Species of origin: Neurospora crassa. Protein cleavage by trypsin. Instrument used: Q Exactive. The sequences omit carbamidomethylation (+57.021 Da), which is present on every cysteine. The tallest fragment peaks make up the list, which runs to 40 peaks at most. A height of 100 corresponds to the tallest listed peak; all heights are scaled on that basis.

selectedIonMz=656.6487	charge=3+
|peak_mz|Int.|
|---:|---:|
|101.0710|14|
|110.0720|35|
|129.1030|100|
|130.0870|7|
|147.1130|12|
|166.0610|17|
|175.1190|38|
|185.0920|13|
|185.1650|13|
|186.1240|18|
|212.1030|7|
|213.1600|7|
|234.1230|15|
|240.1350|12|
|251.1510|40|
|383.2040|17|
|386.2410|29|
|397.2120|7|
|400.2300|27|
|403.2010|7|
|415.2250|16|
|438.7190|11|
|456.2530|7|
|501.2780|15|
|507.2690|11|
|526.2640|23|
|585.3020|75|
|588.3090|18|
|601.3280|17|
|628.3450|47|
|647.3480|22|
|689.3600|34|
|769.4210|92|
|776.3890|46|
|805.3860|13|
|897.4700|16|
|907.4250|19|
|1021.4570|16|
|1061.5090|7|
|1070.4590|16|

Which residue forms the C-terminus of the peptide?
Arginine (R)

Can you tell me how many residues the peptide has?
Length: 18 residues.

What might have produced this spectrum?
IHPSQQNAANMSTSTPQR
Confidence: 99%
Next best: nothing close

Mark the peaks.
776.3890: y7 | 251.1510: b2 | 175.1190: y1 | 110.0720: Imm-H | 689.3600: y6 | 400.2300: y3 | 907.4250: y8 | 588.3090: y5 | 383.2040: y3-NH3 | 501.2780: y4 | 101.0710: Imm-Q | 438.7190: b8²⁺ | 403.2010: b7²⁺ | 1061.5090: b10

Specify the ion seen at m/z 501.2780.
Ion y4 is the peak at m/z 501.2780: the last 4 residues (TPQR), charge 1+.